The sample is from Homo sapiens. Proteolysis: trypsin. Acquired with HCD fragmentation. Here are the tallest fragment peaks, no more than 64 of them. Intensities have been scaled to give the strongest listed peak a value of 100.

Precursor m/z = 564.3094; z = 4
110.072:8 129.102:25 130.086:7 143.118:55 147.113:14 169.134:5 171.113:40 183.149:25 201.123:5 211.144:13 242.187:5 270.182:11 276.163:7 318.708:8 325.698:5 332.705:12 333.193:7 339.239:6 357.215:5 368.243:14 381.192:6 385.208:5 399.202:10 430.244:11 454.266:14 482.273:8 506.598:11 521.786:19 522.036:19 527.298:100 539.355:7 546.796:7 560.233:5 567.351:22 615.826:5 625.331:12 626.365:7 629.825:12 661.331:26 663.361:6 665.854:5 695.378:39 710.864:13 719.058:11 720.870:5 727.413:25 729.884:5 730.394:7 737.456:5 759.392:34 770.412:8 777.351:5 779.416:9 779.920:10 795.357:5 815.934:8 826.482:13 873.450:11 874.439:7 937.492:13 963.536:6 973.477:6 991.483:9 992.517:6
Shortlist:
#1 VAPLKDLPVNDEHVTVPPWK - 99%
Modified residues: none
Theoretical neutral mass: 2253.2158 Da
Share of listed intensity explained: 77%
Source protein: Cyclin-A2 (CCNA2, P20248)
Position in protein: 72-91
Fragment assignments: 110.072 (imm. H) | 129.102 (y1-H2O) | 130.086 (y1-NH3) | 143.118 (a2) | 147.113 (y1) | 171.113 (b2) | 183.149 (internal PL-CO) | 201.123 (internal VT) | 211.144 (internal PL) | 242.187 (internal LK) | 333.193 (y2) | 339.239 (internal PLK) | 357.215 (internal LKD) | 381.192 (internal PPW) | 430.244 (y3) | 454.266 (internal PLKD) | 482.273 (y8^2) | 506.598 (y13^3) | 521.786 (y18^4) | 522.036 (y18^4 M+1) | 527.298 (y4) | 546.796 (y9^2) | 567.351 (internal PLKDL) | 625.331 (y16^3) | 626.365 (y5) | 661.331 (y11^2) | 695.378 (y18^3) | 710.864 (y12^2) | 719.058 (y19^3) | 727.413 (y6) | 737.456 (b7) | 759.392 (y13^2) | 815.934 (y14^2) | 826.482 (y7) | 873.450 (y15^2) | 937.492 (y16^2) | 963.536 (y8)